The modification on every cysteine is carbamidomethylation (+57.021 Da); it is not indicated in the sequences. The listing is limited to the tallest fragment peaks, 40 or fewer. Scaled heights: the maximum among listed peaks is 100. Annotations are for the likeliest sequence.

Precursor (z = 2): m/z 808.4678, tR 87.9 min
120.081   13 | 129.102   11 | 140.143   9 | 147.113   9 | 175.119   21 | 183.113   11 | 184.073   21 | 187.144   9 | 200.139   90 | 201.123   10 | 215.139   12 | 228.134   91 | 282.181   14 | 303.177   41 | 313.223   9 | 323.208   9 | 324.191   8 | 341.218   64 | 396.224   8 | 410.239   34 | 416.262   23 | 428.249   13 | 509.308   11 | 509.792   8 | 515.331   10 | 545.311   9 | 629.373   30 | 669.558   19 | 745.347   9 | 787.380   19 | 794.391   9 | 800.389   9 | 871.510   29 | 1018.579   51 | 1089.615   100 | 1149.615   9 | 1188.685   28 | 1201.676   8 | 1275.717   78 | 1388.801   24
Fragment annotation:
175.119: y1 +R
303.177: y3 +GA
416.262: y4 +I
515.331: y5 +V
629.373: y6 +N
871.510: y7 +K(gg)
1018.579: y8 +F
509.792: y8 2+
1089.615: y9 +A
545.311: y9 2+
1188.685: y10 +V
1275.717: y11 +S
1388.801: y12 +L
228.134: b2 +NL
341.218: b3 +L
428.249: b4 +S
323.208: b3-H2O
324.191: b3-NH3
410.239: b4-H2O
509.308: b5-H2O
200.139: a2
313.223: a3
183.113: internal LS-H2O
201.123: internal LS
120.081: immonium F
Candidate sequences:
1. NLLSVAFK(gg)NVIGAR, probability 0.99
Precursor mass error: +0.3 ppm; Cleavages seen: 11 of 13; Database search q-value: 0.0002

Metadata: Sample source (organism): Phaffia rhodozyma. Conditions of this sample: strain: CBS 6938; genotype: wild type; material: cells; time: 12 h culture; extract: K-ε-GG ubiquitin remnant peptide enrichment. The proteins underwent trypsin digestion. Mass spectrometer Q Exactive HF-X, fragmentation HCD.